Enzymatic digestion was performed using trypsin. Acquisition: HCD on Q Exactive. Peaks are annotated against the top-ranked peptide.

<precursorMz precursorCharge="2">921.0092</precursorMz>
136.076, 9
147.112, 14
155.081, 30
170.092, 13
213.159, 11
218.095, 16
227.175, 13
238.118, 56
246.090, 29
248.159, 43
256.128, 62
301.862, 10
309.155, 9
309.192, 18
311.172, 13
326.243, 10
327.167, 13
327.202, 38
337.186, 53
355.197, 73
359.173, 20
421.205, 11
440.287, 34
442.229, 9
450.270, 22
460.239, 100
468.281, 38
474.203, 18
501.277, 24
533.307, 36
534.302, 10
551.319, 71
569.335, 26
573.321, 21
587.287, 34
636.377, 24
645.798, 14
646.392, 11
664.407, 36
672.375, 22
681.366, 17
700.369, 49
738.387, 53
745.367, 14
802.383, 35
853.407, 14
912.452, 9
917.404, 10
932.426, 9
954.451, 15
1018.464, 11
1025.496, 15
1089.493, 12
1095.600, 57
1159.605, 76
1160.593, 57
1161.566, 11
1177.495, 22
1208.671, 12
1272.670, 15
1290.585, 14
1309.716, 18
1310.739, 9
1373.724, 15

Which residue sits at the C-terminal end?
Lysine, i.e. K.

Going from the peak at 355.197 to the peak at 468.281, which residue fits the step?
The residue matching the gap of 113.084 is leucine or isoleucine (L/I), residue mass 113.084.

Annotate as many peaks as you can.
147.112 = y1+; 248.159 = y2+; 460.239 = y4+; 573.321 = y5+; 1159.605 = y10+; 1272.670 = y11+; 1373.724 = y12+; 155.081 = b2+; 256.128 = b3+; 355.197 = b4+; 468.281 = b5+; 569.335 = b6+; 442.229 = y4-H2O+; 1095.600 = y10-CH4SO+; 238.118 = b3-H2O+; 337.186 = b4-H2O+; 450.270 = b5-H2O+; 551.319 = b6-H2O+; 664.407 = b7-H2O+; 327.202 = a4+; 440.287 = a5+; 213.159 = int. VL; 227.175 = int. LL; 309.155 = int. PTQ-H2O; 327.167 = int. PTQ; 474.203 = int. PTQM(+15.99); 587.287 = int. PTQM(+15.99)L; 700.369 = int. PTQM(+15.99)LL

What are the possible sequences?
PGTVLTIPTQM(+15.99)LLPDTK
Est. probability: 98%
Alternatives: none

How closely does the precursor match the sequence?
The error is +1.2 ppm relative to the theoretical m/z of 921.0081.

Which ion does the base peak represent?
The ion y4+ gives the peak at m/z 460.239; it corresponds to the last 4 residues (PDTK), charge 1+.

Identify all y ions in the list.
y1, y2, y4, y5, y10, y11 and y12.

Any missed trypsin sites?
Missed cleavages: none.